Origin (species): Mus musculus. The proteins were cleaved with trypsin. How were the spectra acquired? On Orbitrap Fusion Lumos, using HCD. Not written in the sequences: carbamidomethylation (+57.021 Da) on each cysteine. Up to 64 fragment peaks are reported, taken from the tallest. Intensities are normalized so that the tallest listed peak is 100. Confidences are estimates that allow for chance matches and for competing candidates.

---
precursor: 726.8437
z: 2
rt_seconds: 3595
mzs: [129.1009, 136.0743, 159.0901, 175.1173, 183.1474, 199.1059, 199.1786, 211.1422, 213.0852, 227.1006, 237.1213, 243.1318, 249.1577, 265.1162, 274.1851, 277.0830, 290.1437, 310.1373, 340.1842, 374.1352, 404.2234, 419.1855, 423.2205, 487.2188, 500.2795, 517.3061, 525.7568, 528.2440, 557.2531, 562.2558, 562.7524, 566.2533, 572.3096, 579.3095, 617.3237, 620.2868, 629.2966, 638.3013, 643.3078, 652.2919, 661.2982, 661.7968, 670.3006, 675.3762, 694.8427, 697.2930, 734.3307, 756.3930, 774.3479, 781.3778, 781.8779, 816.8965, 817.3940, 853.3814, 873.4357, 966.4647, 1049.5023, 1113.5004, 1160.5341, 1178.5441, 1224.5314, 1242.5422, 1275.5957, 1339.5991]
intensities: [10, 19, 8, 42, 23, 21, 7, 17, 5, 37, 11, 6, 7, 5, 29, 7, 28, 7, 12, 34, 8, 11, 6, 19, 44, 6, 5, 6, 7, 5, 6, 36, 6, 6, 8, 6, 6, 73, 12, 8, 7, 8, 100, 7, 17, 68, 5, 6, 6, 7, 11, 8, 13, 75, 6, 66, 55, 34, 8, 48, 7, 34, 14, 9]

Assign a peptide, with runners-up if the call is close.
LPEM[Oxidation]LK[Formyl]MFEDR
How sure: fairly confident

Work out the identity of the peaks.
y1 (175.1173), a2 (183.1474), PE-CO internal (199.1059), b2 (211.1422), PE internal (227.1006), EM[Oxidation] internal (277.0830), y2 (290.1437), b3 (340.1842), PEM[Oxidation] internal (374.1352), y3 (419.1855), b4-CH4SO (423.2205), b4 (487.2188), y8^2+ (557.2531), y4 (566.2533), y10-CH4SO^2+ (638.3013), PEM[Oxidation]LK[Formyl] internal (643.3078), y10-H2O^2+ (661.2982), y10-H2O^2+ 13C (661.7968), y10^2+ (670.3006), precursor-CH4SO^2+ (694.8427), y5 (697.2930), b6 (756.3930), PEM[Oxidation]LK[Formyl]M internal (774.3479), y6 (853.3814), y7 (966.4647), y8-CH4SO (1049.5023), y8 (1113.5004), y9-CH4SO (1178.5441), y9-H2O (1224.5314), y9 (1242.5422), y10-CH4SO (1275.5957), y10 (1339.5991)

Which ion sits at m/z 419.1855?
The peak at m/z 419.1855 belongs to y3, i.e. the last 3 residues (EDR), charge 1+.